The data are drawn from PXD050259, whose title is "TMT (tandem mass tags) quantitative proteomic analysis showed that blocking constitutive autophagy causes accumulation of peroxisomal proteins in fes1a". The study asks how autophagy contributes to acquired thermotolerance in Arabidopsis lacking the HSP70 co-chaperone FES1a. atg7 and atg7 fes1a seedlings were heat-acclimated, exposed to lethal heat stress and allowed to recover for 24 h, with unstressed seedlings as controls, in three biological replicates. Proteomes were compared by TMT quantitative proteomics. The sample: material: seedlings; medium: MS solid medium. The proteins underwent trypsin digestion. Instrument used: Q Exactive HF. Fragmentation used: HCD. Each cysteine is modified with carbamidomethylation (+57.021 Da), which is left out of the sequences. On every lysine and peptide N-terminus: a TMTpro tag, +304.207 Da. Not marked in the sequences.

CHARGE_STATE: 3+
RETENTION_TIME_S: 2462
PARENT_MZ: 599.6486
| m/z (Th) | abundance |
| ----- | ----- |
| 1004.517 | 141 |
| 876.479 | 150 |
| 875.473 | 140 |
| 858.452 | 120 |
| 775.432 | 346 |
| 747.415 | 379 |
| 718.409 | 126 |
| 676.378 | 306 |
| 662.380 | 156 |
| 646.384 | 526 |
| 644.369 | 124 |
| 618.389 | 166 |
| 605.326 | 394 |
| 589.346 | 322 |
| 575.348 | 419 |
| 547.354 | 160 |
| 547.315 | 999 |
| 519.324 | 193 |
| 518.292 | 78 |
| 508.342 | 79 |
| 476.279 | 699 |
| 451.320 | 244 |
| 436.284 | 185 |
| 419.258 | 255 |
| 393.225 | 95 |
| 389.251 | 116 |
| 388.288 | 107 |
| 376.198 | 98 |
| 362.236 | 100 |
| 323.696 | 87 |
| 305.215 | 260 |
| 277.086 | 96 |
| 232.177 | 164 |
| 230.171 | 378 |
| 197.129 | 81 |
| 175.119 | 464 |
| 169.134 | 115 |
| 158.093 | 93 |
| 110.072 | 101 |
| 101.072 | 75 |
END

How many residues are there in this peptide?
14 residues.

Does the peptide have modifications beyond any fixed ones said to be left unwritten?
The answer is yes: oxidation on M5.

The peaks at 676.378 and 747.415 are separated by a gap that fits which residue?
The gap is 71.037, which matches alanine (A), residue mass 71.037.

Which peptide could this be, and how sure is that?
GGQVM(ox)EQASPVFAR
ID confidence: 99%

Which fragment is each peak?
m/z 101.072: immonium Q
m/z 158.093: y_1-NH3
m/z 169.134: int(PV-CO)
m/z 175.119: y_1
m/z 197.129: int(PV)
m/z 277.086: int(M(ox)E)
m/z 305.215: cleaved tag
m/z 362.236: b_1
m/z 376.198: y_3-NH3
m/z 393.225: y_3
m/z 419.258: b_2
m/z 519.324: a_3
m/z 547.315: b_3
m/z 589.346: y_5
m/z 618.389: a_4
m/z 646.384: b_4
m/z 676.378: y_6
m/z 747.415: y_7
m/z 858.452: y_8-NH3
m/z 875.473: y_8
m/z 1004.517: y_9
Apparently also in the isolation window: GGGVSSGNTGLSETLR, 3+, precursor 599.32. Ions: y_3 389.251, b_3 476.279, y_4 518.292, b_4 575.348, y_5 605.326, b_5 662.380, y_6 718.409, y_7 775.432, y_8 876.479